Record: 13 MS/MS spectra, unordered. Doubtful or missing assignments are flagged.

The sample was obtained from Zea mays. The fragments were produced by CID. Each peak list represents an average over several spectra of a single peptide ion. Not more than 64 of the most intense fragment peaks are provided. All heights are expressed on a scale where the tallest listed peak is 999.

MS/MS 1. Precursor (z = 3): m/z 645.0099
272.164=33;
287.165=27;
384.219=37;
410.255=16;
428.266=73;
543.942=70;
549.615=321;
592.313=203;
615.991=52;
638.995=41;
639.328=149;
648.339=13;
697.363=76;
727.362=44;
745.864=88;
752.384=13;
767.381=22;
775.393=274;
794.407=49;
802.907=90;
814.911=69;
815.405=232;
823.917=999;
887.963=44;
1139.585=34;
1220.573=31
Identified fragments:
ion	m/z
y2 +PR	272.164
y3 +R	428.266
y6 +PGD	697.363
y7 +P	794.407
y15^2+	775.393
y16^2+ +P	823.917
y16^3+	549.615
y17^2+ +K	887.963
y17^3+	592.313
y18^3+ +A	615.991
b3 +SAK	287.165
b4 +P	384.219
b12	1139.585
y3-H2O	410.255
y16-H2O^2+	814.911
y16-NH3^2+	815.405
p-H2O^3+	638.995
p-NH3^3+	639.328
Sequence: SAKPPGRPFGSGPPGDRPR
Probability correct: 90%
Residues the ladder does not order: P5-G12, P14-D16, P18-R19

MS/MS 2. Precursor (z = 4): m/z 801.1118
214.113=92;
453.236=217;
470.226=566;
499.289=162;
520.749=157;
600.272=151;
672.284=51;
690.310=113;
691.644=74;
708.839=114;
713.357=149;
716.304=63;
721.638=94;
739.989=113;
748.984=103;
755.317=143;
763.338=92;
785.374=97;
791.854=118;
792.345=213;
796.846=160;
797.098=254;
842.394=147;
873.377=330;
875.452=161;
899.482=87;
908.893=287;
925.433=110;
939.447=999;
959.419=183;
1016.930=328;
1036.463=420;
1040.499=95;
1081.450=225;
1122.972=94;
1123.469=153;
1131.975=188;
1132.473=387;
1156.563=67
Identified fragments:
ion	m/z
y4	453.236
y5 +M[Oxidation]	600.272
y6 +L	713.357
y7 +E	842.394
y8 +P	939.447
y8^2+	470.226
y9 +T	1040.499
y9^2+	520.749
b9	925.433
b14^2+	763.338
b15^2+ +G	791.854
b16^2+ +Y	873.377
b17^2+ +A	908.893
b18^2+ +T	959.419
b19^2+ +D	1016.930
b20^2+ +E	1081.450
b21^2+ +T	1131.975
y8-CH4SO	875.452
b10-NH3	1036.463
b21-H2O^2+	1122.972
b21-NH3^2+	1123.469
p-NH3^4+	796.846
b15^2+ isotope	792.345
p-NH3^4+ isotope	797.098
b21^2+ isotope	1132.473
Sequence: RPEEIGAGDQGHMFGYATDETPELM[Oxidation]PLSH
Probability correct: 90%
Residues the ladder does not order: R1-D9, Q10-F14, P26-H29

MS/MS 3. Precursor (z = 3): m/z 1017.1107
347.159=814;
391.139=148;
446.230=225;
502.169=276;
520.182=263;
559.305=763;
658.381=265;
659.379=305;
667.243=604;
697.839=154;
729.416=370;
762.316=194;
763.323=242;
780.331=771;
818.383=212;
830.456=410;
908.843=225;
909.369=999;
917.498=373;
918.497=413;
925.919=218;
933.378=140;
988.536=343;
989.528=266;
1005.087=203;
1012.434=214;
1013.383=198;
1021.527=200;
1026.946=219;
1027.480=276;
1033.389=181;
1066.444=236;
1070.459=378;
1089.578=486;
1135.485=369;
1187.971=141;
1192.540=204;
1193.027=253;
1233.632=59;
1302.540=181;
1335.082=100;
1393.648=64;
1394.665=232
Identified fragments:
ion	m/z
y3 +GDR	347.159
y4 +V	446.230
y5 +L	559.305
y6 +V	658.381
y7 +A	729.416
y8 +T	830.456
y9 +S	917.498
y10 +A	988.536
y11 +T	1089.578
y13 +GS	1233.632
y14 +C[Carbamidomethyl]	1393.648
y22^2+	1135.485
b4	391.139
b5 +E	520.182
b6 +F	667.243
b7 +L	780.331
b8 +E	909.369
b5-H2O	502.169
b7-H2O	762.316
y9 isotope	918.497
y10 isotope	989.528
Sequence: STDSEFLESDSSQN[Deamidated]QC[Carbamidomethyl]GSTASTAVLVGDR
Probability correct: 45%
Runners-up: STDSEFLESDSSQ[Deamidated]NQC[Carbamidomethyl]GSTASTAVLVGDR (confidence 35%); STDSEFLESDSSQNQ[Deamidated]C[Carbamidomethyl]GSTASTAVLVGDR (confidence 15%)
The site of the modification is ambiguous.

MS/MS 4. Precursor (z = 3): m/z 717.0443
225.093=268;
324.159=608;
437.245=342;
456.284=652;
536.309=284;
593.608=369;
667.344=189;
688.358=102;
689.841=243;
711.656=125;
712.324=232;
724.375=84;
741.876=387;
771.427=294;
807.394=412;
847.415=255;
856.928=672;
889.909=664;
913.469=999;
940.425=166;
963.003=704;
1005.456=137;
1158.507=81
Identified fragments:
ion	m/z
y4	456.284
y7 +SID	771.427
y14^2+	741.876
y15^2+ +M	807.394
y16^2+ +V	856.928
y17^2+ +I	913.469
y18^2+ +V	963.003
b2 +SH	225.093
b3 +V	324.159
b4 +I	437.245
b5 +V	536.309
b6 +M	667.344
b7 +G	724.375
b13^2+	689.841
b16^2+ +SID	847.415
Sequence: SHVIVMGATNRPN[Deamidated]SIDPALR
Probability correct: 45%
Runners-up: SHVIVMGATN[Deamidated]RPNSIDPALR (confidence 45%)
The site of the modification is ambiguous.

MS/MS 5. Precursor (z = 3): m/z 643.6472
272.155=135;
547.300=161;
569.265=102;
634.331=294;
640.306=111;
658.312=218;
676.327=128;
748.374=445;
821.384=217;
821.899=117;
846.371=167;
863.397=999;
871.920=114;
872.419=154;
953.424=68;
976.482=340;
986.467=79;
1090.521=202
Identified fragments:
ion	m/z
y5	547.300
y6 +S	634.331
y7 +N	748.374
y8 +D	863.397
y9 +L	976.482
y10 +N	1090.521
b3 +SAL	272.155
b7	676.327
b9 +YN	953.424
y8-NH3	846.371
b7-H2O	658.312
Sequence: SALMTTAYNLDNSGETIK
Probability correct: 90%
Residues the ladder does not order: S1-L3, M4-A7, G14-K18

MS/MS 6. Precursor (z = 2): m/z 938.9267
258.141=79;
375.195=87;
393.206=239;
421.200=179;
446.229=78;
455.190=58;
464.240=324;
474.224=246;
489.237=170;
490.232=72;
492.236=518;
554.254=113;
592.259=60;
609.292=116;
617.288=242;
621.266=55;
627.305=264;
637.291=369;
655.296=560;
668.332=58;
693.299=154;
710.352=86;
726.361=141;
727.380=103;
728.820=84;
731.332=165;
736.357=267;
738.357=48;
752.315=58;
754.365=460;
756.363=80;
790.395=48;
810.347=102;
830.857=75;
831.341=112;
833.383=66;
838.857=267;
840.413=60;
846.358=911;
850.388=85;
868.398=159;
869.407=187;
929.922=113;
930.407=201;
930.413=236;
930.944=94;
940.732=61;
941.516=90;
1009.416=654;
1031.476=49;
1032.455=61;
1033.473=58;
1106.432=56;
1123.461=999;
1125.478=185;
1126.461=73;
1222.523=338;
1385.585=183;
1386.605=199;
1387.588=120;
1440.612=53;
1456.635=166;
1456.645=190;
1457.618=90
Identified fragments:
ion	m/z
y5	489.237
y6 +Q	617.288
y7 +N	731.332
y8 +N[Deamidated]	846.358
y9 +Y	1009.416
y10 +N	1123.461
y11 +V	1222.523
y12 +Y	1385.585
y12^2+	693.299
y13 +A	1456.645
y13^2+	728.820
y14^2+ +Y	810.347
y15^2+ +G	838.857
b3 +SLG	258.141
b4 +Y	421.200
b5 +A	492.236
b6 +Y	655.296
b7 +V	754.365
b8 +N	868.398
b9 +Y	1031.476
y10-NH3	1106.432
b5-H2O	474.224
b6-H2O	637.291
b7-H2O	736.357
b8-H2O	850.388
a4	393.206
a5	464.240
a6	627.305
a7	726.361
a8	840.413
p-H2O^2+	929.922
p-NH3^2+	930.413
internal GYAY	455.190
y5 isotope	490.232
y12 isotope	1386.605
y12 2nd isotope	1387.588
Sequence: SLGYAYVNYN[Deamidated]NQGDAAR
Probability correct: 95%
Residues the ladder does not order: S1-L2, G13-R17

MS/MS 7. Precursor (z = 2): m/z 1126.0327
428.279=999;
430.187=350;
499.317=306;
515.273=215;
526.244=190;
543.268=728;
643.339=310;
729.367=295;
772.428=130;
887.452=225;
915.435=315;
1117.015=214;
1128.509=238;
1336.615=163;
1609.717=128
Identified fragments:
ion	m/z
y4	428.279
y5 +A	499.317
y7 +C[Carbamidomethyl]L	772.428
y8 +N[Deamidated]	887.452
y12	1336.615
y15 +SN[Deamidated]A	1609.717
b4	430.187
b5 +I	543.268
b7 +VS	729.367
b9 +N[Deamidated]A	915.435
b5-NH3	526.244
a5	515.273
p-H2O^2+	1117.015
Sequence: SDINIVSN[Deamidated]ASC[Carbamidomethyl]TTN[Deamidated]C[Carbamidomethyl]LAPLAK
Probability correct: 90%
Protein match: Glyceraldehyde-3-phosphate dehydrogenase 3, cytosolic (GAPC3, Q43247); Position in protein: 144-164; Taxon: Zea mays; Residues the ladder does not order: S1-N4, N8-A9, S10-T13, C15-L16, P18-K21

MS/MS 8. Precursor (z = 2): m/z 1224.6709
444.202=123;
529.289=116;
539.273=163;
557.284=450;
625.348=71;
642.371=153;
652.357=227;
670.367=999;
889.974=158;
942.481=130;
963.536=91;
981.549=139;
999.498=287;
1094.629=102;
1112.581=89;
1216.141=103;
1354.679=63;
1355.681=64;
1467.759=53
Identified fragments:
ion	m/z
y8	942.481
y9 +G	999.498
y10 +L	1112.581
y12 +NQ	1354.679
y13 +I	1467.759
y16^2+ +PTI	889.974
b4	444.202
b5 +L	557.284
b6 +L	670.367
b9 +PTI	981.549
b10 +I	1094.629
b5-H2O	539.273
b6-H2O	652.357
b9-H2O	963.536
a5	529.289
a6	642.371
p-NH3^2+	1216.141
y12 isotope	1355.681
Sequence: SLQDLLPTIINQLGPDNLENLK
Probability correct: 90%
Residues the ladder does not order: S1-D4, P7-I9, N11-Q12, P15-K22

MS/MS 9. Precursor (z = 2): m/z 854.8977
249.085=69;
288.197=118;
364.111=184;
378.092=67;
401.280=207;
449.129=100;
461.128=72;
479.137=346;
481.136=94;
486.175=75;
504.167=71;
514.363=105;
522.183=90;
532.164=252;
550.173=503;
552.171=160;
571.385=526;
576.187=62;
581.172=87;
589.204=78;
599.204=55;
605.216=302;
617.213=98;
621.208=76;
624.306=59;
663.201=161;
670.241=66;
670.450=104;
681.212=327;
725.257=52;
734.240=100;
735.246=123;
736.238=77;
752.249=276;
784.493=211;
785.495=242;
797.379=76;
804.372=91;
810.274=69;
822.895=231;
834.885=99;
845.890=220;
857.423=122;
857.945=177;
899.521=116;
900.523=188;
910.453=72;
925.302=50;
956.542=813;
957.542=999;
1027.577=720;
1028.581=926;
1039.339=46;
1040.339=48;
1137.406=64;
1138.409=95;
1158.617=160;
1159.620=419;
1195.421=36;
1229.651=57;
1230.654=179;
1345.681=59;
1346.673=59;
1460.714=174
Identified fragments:
ion	m/z
y2 +LR	288.197
y3 +L	401.280
y4 +L	514.363
y5 +G	571.385
y6 +V	670.450
y7 +N[Deamidated]	785.495
y8 +D	900.523
y9 +G	957.542
y10 +A	1028.581
y11 +M	1159.620
y12 +A	1230.654
y13 +D	1345.681
y14 +D	1460.714
y15^2+ +M[Oxidation]	804.372
b2 +TM[Oxidation]	249.085
b3 +D	364.111
b4 +D	479.137
b5 +A	550.173
b6 +M	681.212
b7 +A	752.249
b10 +GDN[Deamidated]	1039.339
b11 +V	1138.409
b12 +G	1195.421
b4-H2O	461.128
b5-CH4SO	486.175
b5-H2O	532.164
b6-CH4SO	617.213
b6-H2O	663.201
b7-H2O	734.240
a5	522.183
p-CH4SO^2+	822.895
p-H2O^2+	845.890
internal M[Oxidation]DD	378.092
internal M[Oxidation]DDA	449.129
b10 isotope	1040.339
y13 isotope	1346.673
Sequence: TM[Oxidation]DDAMAGDN[Deamidated]VGLLLR
Probability correct: 99%
Residues the ladder does not order: L15-R16

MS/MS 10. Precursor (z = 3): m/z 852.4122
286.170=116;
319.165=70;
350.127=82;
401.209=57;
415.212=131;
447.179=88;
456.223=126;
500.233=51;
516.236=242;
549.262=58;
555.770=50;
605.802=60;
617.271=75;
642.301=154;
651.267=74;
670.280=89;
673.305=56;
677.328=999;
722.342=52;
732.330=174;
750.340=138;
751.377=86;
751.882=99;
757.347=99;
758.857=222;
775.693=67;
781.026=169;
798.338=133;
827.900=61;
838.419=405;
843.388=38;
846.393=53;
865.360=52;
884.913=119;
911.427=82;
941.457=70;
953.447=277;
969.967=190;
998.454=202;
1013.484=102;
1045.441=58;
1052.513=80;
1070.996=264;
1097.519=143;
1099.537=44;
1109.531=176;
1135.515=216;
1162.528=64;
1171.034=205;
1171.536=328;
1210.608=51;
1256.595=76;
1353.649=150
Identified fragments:
ion	m/z
y5	670.280
y6 +Q	798.338
y7 +L	911.427
y8 +S	998.454
y9 +V	1097.519
y9^2+	549.262
y10 +I	1210.608
y10^2+	605.802
y15^2+	884.913
y16^2+ +L	941.457
y17^2+ +G	969.967
y18^2+ +S	1013.484
y19^2+ +N[Deamidated]	1070.996
y20^2+ +E	1135.515
y20^3+	757.347
y21^2+ +A	1171.034
y21^3+	781.026
b3 +TLA	286.170
b4 +E	415.212
b6 +N[Deamidated]S	617.271
y21-NH3^2+	1162.528
p-H2O^3+	846.393
y21^2+ isotope	1171.536
Sequence: TLAEN[Deamidated]SGLDTQDVIVSLQNEHDR
Probability correct: 99%
Residues the ladder does not order: T1-L2, D9-V13, N19-R23

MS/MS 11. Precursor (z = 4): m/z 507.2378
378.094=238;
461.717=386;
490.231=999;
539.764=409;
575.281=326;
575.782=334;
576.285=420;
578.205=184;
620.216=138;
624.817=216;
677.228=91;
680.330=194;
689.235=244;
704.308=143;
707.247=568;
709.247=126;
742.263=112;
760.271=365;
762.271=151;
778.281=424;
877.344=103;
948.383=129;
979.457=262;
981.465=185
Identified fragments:
ion	m/z
y6	680.330
y9^2+ +GAN	461.717
y10 +G	979.457
y10^2+	490.231
y11^2+ +V	539.764
y12^2+ +A	575.281
y13^2+ +V	624.817
b5	578.205
b6 +E	707.247
b7 +A	778.281
b8 +V	877.344
b9 +A	948.383
b6-H2O	689.235
b7-H2O	760.271
internal M[Oxidation]DD	378.094
y12^2+ isotope	575.782
y12^2+ 2nd isotope	576.285
Sequence: SLM[Oxidation]DDEAVAVGGANHSHATK
Probability correct: 90%
Residues the ladder does not order: S1-D5, G12-N14, H15-K20

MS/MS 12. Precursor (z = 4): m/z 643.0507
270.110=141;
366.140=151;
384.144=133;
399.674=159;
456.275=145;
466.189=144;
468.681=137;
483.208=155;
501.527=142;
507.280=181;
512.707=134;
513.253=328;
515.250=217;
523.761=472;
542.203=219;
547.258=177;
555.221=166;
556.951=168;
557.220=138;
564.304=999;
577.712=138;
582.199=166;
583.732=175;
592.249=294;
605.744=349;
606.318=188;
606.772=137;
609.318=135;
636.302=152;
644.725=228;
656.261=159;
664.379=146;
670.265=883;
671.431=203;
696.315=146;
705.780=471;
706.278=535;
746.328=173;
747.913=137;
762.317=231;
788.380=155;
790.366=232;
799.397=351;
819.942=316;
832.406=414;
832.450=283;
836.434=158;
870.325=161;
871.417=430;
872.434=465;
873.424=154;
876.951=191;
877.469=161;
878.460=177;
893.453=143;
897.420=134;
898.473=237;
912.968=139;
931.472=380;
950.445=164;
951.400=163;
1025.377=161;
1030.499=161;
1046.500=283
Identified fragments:
ion	m/z
y4	507.280
y5 +G	564.304
y10	1046.500
y10^2+	523.761
b8	951.400
b10^2+ +MQ	605.744
b11^2+ +E	670.265
b12^2+ +A	705.780
b13^2+ +L	762.317
y5-NH3	547.258
y9-H2O	931.472
y10-NH3^2+	515.250
internal PGDN	384.144
internal PGDNV	483.208
b12^2+ isotope	706.278
Sequence: SVEMHHETMQEALPGDNVGFNVK
Probability correct: 90%
Residues the ladder does not order: S1-T8, M9-Q10, P14-V18, F20-K23

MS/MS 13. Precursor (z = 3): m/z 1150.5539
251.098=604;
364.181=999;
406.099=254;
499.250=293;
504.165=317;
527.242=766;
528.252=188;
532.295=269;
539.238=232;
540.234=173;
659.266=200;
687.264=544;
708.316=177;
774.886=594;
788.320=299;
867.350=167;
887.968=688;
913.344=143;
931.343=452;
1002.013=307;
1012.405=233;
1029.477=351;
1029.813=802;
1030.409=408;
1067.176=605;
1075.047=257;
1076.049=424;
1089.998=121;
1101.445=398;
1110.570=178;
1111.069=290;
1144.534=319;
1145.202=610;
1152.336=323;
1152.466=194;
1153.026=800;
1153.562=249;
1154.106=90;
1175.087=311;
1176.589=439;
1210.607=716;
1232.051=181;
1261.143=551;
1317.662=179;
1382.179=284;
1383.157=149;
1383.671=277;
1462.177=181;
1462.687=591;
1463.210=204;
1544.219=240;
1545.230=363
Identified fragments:
ion	m/z
y5	532.295
y19^2+	1075.047
y20^2+ +A	1110.570
y21^2+ +E	1175.087
y22^2+ +A	1210.607
y24^2+ +DV	1317.662
y25^2+ +E	1382.179
y26^2+ +C[Carbamidomethyl]	1462.177
y27^3+ +Y	1029.477
y28^3+ +L	1067.176
b2 +SY	251.098
b3 +L	364.181
b4 +Y	527.242
b5 +C[Carbamidomethyl]	687.264
b7 +ED	931.343
b8 +V	1030.409
b9 +A	1101.445
b7-H2O	913.344
b8-H2O	1012.405
a4	499.250
p-H2O^3+	1144.534
internal C[Carbamidomethyl]EDV	504.165
b4 isotope	528.252
y27^3+ isotope	1029.813
y20^2+ isotope	1111.069
y26^2+ isotope	1462.687
y26^2+ 2nd isotope	1463.210
Sequence: SYLYC[Carbamidomethyl]EDVAEAFEVILHHGEVGHVYNIGTK
Probability correct: 90%
Residues the ladder does not order: S1-Y2, F12-Y25, N26-K30